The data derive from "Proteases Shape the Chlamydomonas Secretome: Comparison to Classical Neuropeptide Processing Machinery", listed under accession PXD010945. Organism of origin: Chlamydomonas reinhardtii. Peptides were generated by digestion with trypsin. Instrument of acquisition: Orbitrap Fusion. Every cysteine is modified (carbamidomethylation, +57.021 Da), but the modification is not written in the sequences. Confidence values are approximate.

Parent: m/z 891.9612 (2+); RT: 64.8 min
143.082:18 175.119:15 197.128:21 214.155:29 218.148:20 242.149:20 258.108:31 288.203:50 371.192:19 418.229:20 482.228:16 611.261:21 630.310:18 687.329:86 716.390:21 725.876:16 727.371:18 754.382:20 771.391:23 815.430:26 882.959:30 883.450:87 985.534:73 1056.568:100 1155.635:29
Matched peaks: 218.148 (y2), 418.229 (y4), 630.310 (y6), 687.329 (y7), 815.430 (y8), 985.534 (y10), 1056.568 (y11), 1155.635 (y12), 771.391 (y15++), 242.149 (b2), 371.192 (b3), 727.371 (b6), 482.228 (b4-NH3), 611.261 (b5-NH3), 214.155 (a2), 882.959 (precursor-H2O++), 883.450 (precursor-NH3++), 258.108 (int EQ)
Suggested sequence: QLEQEVAGLKGPDAEAK, firm
Molecular formula: C76H127N21O28
Monoisotopic mass: 1781.9159 Da
Precursor error: -4.5 ppm
Share of listed intensity explained: 81%
Cleavages seen: 10 of 16
Measured neutral mass: 1781.908 Da
Residues the ladder does not order: Q1-L2, Q4-E5, G8-L9, P12-D13, A14-E15, A16-K17